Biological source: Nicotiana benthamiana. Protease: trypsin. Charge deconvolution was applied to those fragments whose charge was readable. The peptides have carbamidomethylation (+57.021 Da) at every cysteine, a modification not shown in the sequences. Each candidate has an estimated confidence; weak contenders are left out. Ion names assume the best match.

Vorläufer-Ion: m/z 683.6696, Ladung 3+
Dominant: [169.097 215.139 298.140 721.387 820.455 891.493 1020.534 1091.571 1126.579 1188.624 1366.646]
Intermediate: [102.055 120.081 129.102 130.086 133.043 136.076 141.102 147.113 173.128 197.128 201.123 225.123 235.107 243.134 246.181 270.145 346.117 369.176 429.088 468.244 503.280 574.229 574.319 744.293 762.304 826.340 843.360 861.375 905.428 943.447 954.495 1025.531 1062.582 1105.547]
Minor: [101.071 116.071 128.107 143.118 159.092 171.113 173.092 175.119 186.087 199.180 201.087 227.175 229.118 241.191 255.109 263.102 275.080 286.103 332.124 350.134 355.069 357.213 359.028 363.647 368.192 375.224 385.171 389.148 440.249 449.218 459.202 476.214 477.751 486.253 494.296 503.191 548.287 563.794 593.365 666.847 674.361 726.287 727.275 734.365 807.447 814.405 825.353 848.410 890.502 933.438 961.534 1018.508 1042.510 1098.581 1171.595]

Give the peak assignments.
y1 +K at 147.113, y2 +V at 246.181, y3 +E at 375.224, y4 +Q at 503.280, y5 +A at 574.319, y6 +F at 721.387, y7 +V at 820.455, y8 +A at 891.493, y9 +E at 1020.534, y10 +A at 1091.571, y11 +P at 1188.624, b2 +AN at 186.087, b3 +C at 346.117, b4 +I at 459.202, b5 +D at 574.229, b7 +ST at 762.304, b8 +V at 861.375, y1-H2O at 129.102, y1-NH3 at 130.086, y3-H2O at 357.213, y4-NH3 at 486.253, y11-NH3 at 1171.595, b7-H2O at 744.293, b8-H2O at 843.360, internal-PA-CO at 141.102, internal-AV-CO at 143.118, internal-PA at 169.097, internal-AV at 171.113, internal-AE-CO at 173.092, internal-TV-CO at 173.128, internal-VP at 197.128, internal-AE at 201.087, internal-TV at 201.123, internal-ID at 229.118, internal-NC at 275.080, internal-PAE at 298.140, internal-PAEA at 369.176, internal-CID at 389.148, internal-PAEAV at 468.244, internal-FAQE at 476.214, internal-NCID at 503.191, immonium Q at 101.071, immonium E at 102.055, immonium F at 120.081, immonium C(cam) at 133.043

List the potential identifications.
* ANCIDSTVPAEAVFAQEVK (99%)

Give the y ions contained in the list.
y1, y2, y3, y4, y5, y6, y7, y8, y9, y10 and y11.

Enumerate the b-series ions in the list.
b2, b3, b4, b5, b7 and b8.

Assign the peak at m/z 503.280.
The peak at m/z 503.280 comes from y4, that is, the last 4 residues (QEVK), charge 1+.